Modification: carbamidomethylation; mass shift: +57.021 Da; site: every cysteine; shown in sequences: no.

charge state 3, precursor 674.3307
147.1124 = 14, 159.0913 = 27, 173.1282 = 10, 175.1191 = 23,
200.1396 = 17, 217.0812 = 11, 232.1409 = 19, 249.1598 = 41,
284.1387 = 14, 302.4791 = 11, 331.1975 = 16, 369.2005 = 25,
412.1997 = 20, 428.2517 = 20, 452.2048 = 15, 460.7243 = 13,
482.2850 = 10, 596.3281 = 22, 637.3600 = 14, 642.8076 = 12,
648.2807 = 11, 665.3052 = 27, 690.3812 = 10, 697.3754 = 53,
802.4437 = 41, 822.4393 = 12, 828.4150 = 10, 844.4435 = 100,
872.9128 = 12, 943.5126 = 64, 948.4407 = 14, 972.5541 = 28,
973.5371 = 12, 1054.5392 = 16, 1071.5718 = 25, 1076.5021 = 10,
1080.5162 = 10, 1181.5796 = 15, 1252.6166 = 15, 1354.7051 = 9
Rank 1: AKM(+15.99)GN(+0.98)FPWQVFTNIHGR via the M+1 peak
Confidence in the match: 0.75
Could also be: AKM(+15.99)GNFPWQ(+0.98)VFTNIHGR via the M+1 peak [0.10]
Observed mass: 2019.970 Da (M+1 peak)
Assignments (top candidate):
147.1124 = 14 ?, 159.0913 = 27 Imm-W, 173.1282 = 10 ?, 175.1191 = 23 y1,
200.1396 = 17 b2, 217.0812 = 11 ?, 232.1409 = 19 y2, 249.1598 = 41 ?,
284.1387 = 14 int PW, 302.4791 = 11 ?, 331.1975 = 16 ?, 369.2005 = 25 y3,
412.1997 = 20 int PWQ, 428.2517 = 20 ?, 452.2048 = 15 ?, 460.7243 = 13 ?,
482.2850 = 10 y4, 596.3281 = 22 y5, 637.3600 = 14 ?, 642.8076 = 12 ?,
648.2807 = 11 b6-H2O, 665.3052 = 27 ?, 690.3812 = 10 ?, 697.3754 = 53 y6,
802.4437 = 41 ?, 822.4393 = 12 ?, 828.4150 = 10 y14-H2O 2+, 844.4435 = 100 y7,
872.9128 = 12 ?, 943.5126 = 64 y8, 948.4407 = 14 ?, 972.5541 = 28 ?,
973.5371 = 12 ?, 1054.5392 = 16 y9-NH3, 1071.5718 = 25 y9, 1076.5021 = 10 ?,
1080.5162 = 10 ?, 1181.5796 = 15 ?, 1252.6166 = 15 ?, 1354.7051 = 9 y11

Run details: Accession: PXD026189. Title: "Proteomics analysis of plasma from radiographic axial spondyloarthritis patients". Sample: Homo sapiens. Conditions of this sample: material: depleted plasma; time: baseline; treatment: none (pre-treatment); clinical group: axial spondyloarthritis, non-responder. Enzyme used for proteolysis: trypsin. Acquired on Q Exactive HF.